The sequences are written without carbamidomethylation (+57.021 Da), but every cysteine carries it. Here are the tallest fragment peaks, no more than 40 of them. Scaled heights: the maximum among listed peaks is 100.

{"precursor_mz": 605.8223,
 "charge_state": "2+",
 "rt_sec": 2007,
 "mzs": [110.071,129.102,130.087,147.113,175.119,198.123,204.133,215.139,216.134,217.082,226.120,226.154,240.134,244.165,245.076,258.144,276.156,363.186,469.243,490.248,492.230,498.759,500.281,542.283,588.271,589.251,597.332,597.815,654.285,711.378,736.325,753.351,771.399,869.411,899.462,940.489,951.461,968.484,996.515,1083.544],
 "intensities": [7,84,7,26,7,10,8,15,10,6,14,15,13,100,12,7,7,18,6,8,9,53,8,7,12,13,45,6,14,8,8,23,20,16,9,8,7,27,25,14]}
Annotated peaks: y1+ = 147.113 | y2+ = 204.133 | y6+ = 597.332 | b4+ = 500.281 | b6+ = 711.378 | y1-H2O+ = 129.102 | y1-NH3+ = 130.087 | a2+ = 215.139
First choice: EIEKNPPAQGK (0.99)
Chemical formula: C52H87N15O18
Calculated mass: 1209.6354 Da
Matched intensity: 28%
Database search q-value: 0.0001
Neutral mass: 1209.630 Da

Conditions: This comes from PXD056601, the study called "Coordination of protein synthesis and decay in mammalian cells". The sample was taken from Mus musculus. The proteins underwent trypsin digestion. Fragmentation by HCD; spectra measured on Orbitrap Exploris 480.